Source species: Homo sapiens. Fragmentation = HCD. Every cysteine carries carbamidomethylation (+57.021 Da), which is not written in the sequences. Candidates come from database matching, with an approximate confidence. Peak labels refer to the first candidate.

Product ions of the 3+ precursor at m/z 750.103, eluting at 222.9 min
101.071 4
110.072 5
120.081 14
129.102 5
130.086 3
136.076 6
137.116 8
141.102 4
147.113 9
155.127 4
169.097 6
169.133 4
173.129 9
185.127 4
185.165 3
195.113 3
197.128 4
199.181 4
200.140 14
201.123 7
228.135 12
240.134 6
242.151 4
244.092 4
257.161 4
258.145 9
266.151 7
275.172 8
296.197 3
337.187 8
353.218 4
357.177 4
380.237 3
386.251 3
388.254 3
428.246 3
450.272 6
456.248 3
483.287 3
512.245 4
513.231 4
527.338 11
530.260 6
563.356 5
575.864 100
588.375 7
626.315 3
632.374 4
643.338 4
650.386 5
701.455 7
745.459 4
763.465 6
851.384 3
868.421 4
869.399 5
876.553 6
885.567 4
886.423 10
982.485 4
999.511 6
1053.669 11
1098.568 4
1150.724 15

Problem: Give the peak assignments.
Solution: 147.113 is y1 +K; 275.172 is y2 +Q; 388.254 is y3 +I; 588.375 is y5 +SI; 701.455 is y6 +I; 885.567 is y8 +AL; 1053.669 is y10 +PA; 527.338 is y10^2+; 1150.724 is y11 +P; 575.864 is y11^2+; 201.123 is b2 +IS; 530.260 is b5 +QSN; 643.338 is b6 +I; 886.423 is b9 +N[+0.9840]GA; 999.511 is b10 +L; 1098.568 is b11 +V; 129.102 is y1-H2O; 130.086 is y1-NH3; 257.161 is y2-H2O; 258.145 is y2-NH3; 512.245 is b5-H2O; 513.231 is b5-NH3; 626.315 is b6-NH3; 868.421 is b9-H2O; 869.399 is b9-NH3; 982.485 is b10-NH3; 173.129 is a2; 141.102 is int. PA-CO; 169.097 is int. PA; 169.133 is int. VP-CO; 185.127 is int. AL; 195.113 is int. PP; 197.128 is int. VP; 200.140 is int. NI-CO; 228.135 is int. NI; 240.134 is int. PAA; 242.151 is int. IQ; 244.092 is int. N[+0.9840]GA; 266.151 is int. PPA; 337.187 is int. PPAA; 353.218 is int. PAAL; 357.177 is int. IN[+0.9840]GA; 450.272 is int. PPAAL; 563.356 is int. PPAALI; 101.071 is immonium Q

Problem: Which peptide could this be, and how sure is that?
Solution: ISQSNIN[+0.9840]GALVPPAALISIIQK (prob. 0.99)

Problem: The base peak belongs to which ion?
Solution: Identity of m/z 575.864: y11^2+ - the last 11 residues (PPAALISIIQK), charge 2+.

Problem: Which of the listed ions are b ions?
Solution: b2, b5, b6, b9, b10 and b11.